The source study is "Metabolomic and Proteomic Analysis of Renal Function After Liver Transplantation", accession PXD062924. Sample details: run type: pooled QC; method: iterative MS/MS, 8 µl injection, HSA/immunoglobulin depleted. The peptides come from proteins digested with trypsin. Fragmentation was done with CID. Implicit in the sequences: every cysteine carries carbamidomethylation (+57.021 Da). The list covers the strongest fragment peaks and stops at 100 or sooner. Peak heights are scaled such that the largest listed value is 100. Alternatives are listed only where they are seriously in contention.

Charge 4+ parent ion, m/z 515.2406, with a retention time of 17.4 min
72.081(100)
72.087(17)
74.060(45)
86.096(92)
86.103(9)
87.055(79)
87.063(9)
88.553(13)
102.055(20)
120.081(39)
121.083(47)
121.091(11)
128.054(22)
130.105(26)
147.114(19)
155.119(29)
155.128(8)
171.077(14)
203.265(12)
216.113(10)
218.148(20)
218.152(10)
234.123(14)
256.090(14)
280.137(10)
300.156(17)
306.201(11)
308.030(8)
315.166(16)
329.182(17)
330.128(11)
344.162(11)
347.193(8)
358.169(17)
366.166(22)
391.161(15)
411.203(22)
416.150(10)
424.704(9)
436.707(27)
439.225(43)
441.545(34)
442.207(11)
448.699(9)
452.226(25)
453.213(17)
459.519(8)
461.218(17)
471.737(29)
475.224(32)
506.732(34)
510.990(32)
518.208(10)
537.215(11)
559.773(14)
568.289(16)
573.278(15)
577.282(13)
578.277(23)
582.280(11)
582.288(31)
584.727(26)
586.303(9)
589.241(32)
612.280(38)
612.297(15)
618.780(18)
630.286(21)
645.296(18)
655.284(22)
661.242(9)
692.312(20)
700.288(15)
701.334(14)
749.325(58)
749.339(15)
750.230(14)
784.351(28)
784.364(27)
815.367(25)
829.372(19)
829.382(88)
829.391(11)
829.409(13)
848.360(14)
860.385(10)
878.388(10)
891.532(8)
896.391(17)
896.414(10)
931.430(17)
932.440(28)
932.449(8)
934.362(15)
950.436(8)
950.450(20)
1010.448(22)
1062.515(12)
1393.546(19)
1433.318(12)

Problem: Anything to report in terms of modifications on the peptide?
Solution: No, nothing to report.

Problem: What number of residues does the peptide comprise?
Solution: Peptide length = 18 residues.

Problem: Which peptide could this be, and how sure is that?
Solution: LYHSEAFTVNFGDTEEAK - very high, 99%

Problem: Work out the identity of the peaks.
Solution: [(72.08, "V immonium"), (86.10, "L/I immonium"), (87.06, "N immonium"), (749.33, "y(7)"), (74.06, "y(1)(2+)"), (120.08, "F immonium"), (612.28, "b(5)-18"), (510.99, "precursor-17(4+)"), (475.22, "b(8)(2+)"), (366.17, "y(7)-18(2+)"), (1010.45, "y(9)"), (630.29, "b(5)"), (102.06, "E immonium"), (692.31, "y(6)"), (147.11, "y(1)"), (896.39, "y(8)"), (931.43, "b(8)-18"), (329.18, "y(3)-18"), (315.17, "internal-TVN"), (573.28, "b(10)-17(2+)"), (701.33, "b(6)"), (577.28, "y(5)"), (330.13, "internal-EEA"), (218.15, "y(2)"), (878.39, "y(8)-18"), (280.14, "y(5)-18(2+)"), (424.70, "b(7)(2+)"), (448.70, "y(8)(2+)"), (347.19, "y(3)")]

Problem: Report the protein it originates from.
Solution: Alpha-1-antitrypsin (SERPINA1, P01009), residues 161 to 178.